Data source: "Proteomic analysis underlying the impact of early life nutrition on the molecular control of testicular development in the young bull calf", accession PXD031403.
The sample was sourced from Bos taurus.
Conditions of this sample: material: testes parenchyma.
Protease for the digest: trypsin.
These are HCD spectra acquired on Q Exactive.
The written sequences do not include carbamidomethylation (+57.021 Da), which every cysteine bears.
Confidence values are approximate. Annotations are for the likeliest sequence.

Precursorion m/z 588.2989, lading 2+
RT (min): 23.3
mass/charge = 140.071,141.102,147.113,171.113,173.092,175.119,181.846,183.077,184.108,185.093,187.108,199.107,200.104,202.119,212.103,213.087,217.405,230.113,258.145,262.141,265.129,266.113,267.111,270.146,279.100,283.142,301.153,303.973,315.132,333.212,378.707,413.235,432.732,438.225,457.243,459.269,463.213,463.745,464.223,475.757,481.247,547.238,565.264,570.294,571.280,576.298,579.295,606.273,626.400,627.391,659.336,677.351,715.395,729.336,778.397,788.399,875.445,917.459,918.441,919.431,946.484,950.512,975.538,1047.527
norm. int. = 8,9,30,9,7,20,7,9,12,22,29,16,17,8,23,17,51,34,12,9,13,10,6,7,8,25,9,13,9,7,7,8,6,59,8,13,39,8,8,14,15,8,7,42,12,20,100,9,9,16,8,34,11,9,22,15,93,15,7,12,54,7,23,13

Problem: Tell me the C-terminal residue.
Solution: Lysine, K.

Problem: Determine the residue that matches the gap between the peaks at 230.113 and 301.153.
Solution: Between the peaks lies a gap of 71.040, matching alanine (A), for which the residue mass is 71.037.

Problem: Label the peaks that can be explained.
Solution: y1 (147.11); int LG (171.11); int TA (173.09); int PT (199.11); a2 (202.12); b2-H2O (212.10); b2-NH3 (213.09); b2 (230.11); y2 (262.14); int TAP (270.15); b3-H2O (283.14); b3 (301.15); y9 2+ (438.23); y5 (463.21); b5-H2O (481.25); y6 (576.30); parent-H2O 2+ (579.30); y7-H2O (659.34); y7 (677.35); y8 (778.40); y9 (875.45); y10 (946.48); y11 (1047.53)

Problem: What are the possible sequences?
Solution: QTAPTTLGGSN(+0.98)K (0.99)

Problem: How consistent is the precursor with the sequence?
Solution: The expected m/z is 588.2988, making the error +0.2 ppm.